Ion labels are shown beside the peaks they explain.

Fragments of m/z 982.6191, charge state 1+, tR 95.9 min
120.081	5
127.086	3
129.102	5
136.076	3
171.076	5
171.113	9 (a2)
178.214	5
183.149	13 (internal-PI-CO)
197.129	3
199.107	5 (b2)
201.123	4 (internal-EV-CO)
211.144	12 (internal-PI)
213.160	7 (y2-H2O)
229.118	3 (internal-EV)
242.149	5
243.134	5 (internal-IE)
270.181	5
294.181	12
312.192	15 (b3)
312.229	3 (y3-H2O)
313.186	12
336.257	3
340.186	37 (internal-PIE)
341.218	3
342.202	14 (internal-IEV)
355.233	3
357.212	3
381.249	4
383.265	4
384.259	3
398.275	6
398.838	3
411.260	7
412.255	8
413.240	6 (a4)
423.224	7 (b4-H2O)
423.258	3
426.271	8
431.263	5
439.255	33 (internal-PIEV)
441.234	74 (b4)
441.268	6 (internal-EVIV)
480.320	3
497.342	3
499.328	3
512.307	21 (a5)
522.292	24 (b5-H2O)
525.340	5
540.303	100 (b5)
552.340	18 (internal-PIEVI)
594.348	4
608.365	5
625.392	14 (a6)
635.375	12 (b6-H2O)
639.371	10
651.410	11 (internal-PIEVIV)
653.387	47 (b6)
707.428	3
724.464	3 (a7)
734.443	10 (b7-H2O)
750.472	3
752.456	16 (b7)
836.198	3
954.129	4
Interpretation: TPIEVIVVL, 98%
PTMs: none | Chemical formula: C47H83N9O13 | Calculated monoisotopic mass: 981.6110 Da | Error: +0.8 ppm | Share of listed intensity explained: 76% | Taxon: Homo sapiens

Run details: Material from Homo sapiens was analysed. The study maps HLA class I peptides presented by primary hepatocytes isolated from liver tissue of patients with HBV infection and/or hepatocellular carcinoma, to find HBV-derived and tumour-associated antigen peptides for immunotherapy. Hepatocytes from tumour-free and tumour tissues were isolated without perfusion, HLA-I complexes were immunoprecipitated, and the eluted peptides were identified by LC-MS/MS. The sample: extract: HLA-I bound peptides (immunoprecipitation). The peptides were analyzed without enzymatic digestion. Instrument: Orbitrap Fusion Lumos (fragmentation by HCD).